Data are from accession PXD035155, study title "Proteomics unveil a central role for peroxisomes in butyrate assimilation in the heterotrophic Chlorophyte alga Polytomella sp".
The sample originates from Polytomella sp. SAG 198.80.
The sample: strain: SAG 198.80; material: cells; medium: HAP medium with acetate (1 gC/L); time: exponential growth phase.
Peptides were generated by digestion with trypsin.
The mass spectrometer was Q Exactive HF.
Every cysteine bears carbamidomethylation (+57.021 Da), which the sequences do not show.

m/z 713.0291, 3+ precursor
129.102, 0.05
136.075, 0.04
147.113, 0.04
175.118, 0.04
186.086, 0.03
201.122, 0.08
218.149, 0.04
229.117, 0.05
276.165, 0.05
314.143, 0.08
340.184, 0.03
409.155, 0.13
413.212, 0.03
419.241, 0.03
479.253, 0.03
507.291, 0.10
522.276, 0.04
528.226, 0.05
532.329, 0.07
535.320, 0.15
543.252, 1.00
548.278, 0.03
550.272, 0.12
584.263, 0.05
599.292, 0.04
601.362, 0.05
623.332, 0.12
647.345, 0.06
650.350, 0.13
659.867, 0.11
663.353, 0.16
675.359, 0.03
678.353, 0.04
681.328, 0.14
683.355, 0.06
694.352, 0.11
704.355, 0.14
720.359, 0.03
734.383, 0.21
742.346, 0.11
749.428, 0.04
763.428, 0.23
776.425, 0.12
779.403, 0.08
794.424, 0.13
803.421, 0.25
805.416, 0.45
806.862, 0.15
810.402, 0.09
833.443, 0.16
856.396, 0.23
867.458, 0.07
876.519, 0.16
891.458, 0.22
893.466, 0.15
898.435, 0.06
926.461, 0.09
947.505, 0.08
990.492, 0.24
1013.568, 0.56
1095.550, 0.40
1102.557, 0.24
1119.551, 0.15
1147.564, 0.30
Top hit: IMLHQPLGGAEGQASDIMIR - confident
Mods: none
Error: -7.7 ppm
Residues the ladder does not order: I1-Q5, P6-G9, G12-Q13, M18-I19
Peak identities: 175.118 -> y(1), 419.241 -> y(3), 532.329 -> y(4), 623.332 -> b(5), 647.345 -> y(5), 734.383 -> y(6), 805.416 -> y(7), 947.505 -> b(9), 990.492 -> y(9), 1119.551 -> y(10), 1147.564 -> b(11)
Likely interfering peptide: ANQVHIIDFGLAK/2 at m/z 713.39, with 147.113 -> y(1), 186.086 -> b(2), 218.149 -> y(2), 314.143 -> b(3), 413.212 -> b(4), 535.320 -> y(5), 550.272 -> b(5), 650.350 -> y(6), 663.353 -> b(6), 763.428 -> y(7), 876.519 -> y(8), 891.458 -> b(8), 1013.568 -> y(9), 1095.550 -> b(10)